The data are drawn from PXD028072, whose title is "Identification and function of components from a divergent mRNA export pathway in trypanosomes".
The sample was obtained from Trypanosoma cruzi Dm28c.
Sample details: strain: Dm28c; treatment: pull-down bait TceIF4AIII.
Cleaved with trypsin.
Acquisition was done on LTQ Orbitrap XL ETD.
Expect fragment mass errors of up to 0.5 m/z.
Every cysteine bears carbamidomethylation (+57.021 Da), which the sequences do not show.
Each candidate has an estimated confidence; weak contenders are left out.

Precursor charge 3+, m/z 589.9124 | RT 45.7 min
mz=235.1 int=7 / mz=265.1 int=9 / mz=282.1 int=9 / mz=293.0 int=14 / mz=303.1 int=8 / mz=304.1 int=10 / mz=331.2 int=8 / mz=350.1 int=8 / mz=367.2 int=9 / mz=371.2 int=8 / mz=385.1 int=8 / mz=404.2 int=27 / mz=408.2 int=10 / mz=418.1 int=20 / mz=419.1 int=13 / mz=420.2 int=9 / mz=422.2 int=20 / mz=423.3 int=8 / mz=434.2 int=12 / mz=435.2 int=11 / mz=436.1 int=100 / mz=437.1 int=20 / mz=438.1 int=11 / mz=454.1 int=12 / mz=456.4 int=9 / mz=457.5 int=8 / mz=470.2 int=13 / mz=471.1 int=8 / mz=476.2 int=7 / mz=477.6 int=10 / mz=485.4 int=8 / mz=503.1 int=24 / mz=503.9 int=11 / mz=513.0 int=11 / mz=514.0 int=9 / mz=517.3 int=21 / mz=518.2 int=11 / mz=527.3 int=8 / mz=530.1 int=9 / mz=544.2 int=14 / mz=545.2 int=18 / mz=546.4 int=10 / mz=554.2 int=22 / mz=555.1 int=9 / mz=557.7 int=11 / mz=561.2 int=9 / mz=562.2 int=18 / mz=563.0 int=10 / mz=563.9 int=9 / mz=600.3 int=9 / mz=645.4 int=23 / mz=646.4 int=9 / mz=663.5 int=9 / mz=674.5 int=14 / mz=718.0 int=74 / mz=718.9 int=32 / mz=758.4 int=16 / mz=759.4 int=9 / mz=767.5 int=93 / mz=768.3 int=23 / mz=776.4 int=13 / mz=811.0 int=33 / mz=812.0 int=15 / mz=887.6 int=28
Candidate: FSVSCMHGDM[Oxidation]PQAER - 65%; FSVSCM[Oxidation]HGDMPQAER - 35%
Observed mass: 1766.715 Da
Assigned peaks, taking the likeliest candidate: {"y2": 304.1, "y4": 503.1, "y5": 600.3, "y11++": 674.5, "y12++": 718.0, "y13++": 767.5, "y14++": 811.0, "b2": 235.1, "y4-H2O": 485.4, "y4 isotope": 503.9}